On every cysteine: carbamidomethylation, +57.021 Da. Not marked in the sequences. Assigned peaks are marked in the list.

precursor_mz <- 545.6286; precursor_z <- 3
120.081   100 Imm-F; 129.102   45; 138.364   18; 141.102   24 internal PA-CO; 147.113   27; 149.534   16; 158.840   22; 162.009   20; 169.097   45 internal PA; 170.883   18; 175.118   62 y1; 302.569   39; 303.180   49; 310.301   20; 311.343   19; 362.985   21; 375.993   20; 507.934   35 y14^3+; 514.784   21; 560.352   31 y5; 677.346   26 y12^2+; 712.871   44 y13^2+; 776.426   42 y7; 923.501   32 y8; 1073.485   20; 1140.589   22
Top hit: IPALTDTFTDGSKIR (0.90)
Elemental formula: C72H119N19O24; Monoisotopic mass: 1633.8675 Da; Precursor error: -2.2 ppm; Intensity explained: 53%; Cleavages seen: 7 of 14; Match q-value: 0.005; Protein's organism: Aspergillus brasiliensis; Precursor neutral mass: 1633.864 Da; Residues whose order the peaks leave open: L4-T7, T9-D10, G11-I14

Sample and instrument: Sample species: Aspergillus brasiliensis CBS 101740. Conditions of this sample: strain: CBS 101740; material: conidia; treatment: pulsed light; dose: 1.24 J/cm2. Proteins were subjected to digestion with trypsin. The mass spectrometer was Q Exactive HF.